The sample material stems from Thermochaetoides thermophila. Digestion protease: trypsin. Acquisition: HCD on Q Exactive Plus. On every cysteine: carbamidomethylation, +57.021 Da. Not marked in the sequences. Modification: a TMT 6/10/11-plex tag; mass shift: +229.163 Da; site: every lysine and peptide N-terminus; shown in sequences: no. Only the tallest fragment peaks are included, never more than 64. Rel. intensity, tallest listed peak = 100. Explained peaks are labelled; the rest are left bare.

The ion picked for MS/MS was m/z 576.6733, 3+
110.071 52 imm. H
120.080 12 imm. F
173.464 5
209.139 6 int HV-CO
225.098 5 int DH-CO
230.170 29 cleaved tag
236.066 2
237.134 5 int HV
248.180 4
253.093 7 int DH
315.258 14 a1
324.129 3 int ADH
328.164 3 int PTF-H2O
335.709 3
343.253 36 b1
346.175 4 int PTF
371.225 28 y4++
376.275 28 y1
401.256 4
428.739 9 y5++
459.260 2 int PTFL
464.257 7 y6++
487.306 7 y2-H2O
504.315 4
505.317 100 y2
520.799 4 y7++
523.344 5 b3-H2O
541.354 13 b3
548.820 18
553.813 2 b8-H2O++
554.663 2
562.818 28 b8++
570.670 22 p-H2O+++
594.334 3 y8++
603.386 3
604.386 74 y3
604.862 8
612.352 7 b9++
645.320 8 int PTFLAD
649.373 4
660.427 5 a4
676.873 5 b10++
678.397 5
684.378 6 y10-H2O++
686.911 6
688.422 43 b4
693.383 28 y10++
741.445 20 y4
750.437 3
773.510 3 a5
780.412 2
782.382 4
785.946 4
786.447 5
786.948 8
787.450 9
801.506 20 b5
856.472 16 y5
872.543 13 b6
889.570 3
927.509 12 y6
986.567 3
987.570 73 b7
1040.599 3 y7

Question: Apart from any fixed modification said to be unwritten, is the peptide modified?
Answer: No modification to report.

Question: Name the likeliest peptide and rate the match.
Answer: IPTFLADHVEK 0.99

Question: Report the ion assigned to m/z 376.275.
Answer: The peak at m/z 376.275 is the ion y1, which here means the last residue (K), charge 1+.